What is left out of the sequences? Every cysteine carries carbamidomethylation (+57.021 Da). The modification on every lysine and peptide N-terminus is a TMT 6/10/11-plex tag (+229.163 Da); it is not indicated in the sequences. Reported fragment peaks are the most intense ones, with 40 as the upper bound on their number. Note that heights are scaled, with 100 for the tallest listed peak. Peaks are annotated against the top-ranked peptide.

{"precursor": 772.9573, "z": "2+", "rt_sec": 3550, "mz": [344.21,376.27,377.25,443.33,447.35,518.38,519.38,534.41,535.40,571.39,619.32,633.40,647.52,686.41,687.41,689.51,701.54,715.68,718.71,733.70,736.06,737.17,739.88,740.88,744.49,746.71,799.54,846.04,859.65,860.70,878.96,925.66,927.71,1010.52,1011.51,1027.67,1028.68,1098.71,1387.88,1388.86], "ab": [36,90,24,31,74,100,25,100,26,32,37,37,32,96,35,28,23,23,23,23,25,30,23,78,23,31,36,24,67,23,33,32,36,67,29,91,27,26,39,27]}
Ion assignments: y1 376.27, y2 447.35, y3 518.38, y4 633.40, y6 859.65, b1 344.21, b2 443.33, b3 571.39, b4 686.41, b5 799.54, b7 1027.67, b8 1098.71, y1 M+1 377.25, y3 M+1 519.38, b4 M+1 687.41, y6 M+1 860.70, b7 M+1 1028.68
Peptide matches:
1) NVQDLIDAAK (confidence 0.99)
Molecular formula: C62[13C]8H119N15[15N]2O21; Cleavages seen: 9 of 9; Measured neutral mass: 1543.900 Da; Stretches of unproven order: none

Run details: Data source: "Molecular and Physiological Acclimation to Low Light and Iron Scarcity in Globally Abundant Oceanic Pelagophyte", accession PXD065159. Material from Pelagomonas calceolata was analysed. The sample: strain: CCMP1756; material: cells; medium: Aquil synthetic seawater; mixed conditions: iron replete, deplete and resupply at high and low light, day and night, plus pooled reference; fraction: 3. Digestion enzyme: trypsin. The spectra come from LTQ Orbitrap Velos, and fragmentation was by CID. Fragment masses are of low resolution, good to about 0.5 m/z.